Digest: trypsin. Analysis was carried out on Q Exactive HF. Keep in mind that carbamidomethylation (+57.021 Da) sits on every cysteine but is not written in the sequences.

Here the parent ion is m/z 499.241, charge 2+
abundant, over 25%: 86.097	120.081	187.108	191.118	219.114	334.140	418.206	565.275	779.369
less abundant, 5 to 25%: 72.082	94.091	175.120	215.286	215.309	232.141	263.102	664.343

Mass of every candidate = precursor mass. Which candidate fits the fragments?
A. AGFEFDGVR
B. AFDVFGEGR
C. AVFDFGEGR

B: AFDVFGEGR. b and y ions matched to peaks: 1 for A, 8 for B and 4 for C.

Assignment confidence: 0.99
Annotation:
175.120 → y1
232.141 → y2
418.206 → y4
565.275 → y5
664.343 → y6
779.369 → y7
219.114 → b2
334.140 → b3
191.118 → a2
263.102 → int(FD)
72.082 → imm V
120.081 → imm F